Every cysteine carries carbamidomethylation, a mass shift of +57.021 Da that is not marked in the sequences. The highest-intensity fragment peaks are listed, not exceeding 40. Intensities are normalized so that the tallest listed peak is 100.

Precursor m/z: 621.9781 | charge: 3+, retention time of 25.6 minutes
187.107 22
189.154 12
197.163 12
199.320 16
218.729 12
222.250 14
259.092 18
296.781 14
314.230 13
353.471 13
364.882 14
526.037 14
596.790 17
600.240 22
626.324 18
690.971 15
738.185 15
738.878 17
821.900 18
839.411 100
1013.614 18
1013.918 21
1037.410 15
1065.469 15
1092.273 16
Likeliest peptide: SVSDATRFTATTPHASSK
How sure: low
Fragment assignments:
626.324,y6
839.411,y16^2
187.107,b2 +SV

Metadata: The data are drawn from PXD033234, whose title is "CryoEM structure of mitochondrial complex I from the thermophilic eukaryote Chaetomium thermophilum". Organism: Thermochaetoides thermophila. Conditions of this sample: material: purified mitochondrial complex I. Peptides were generated by digestion with trypsin. Instrument: Orbitrap Fusion Lumos; fragmentation: HCD.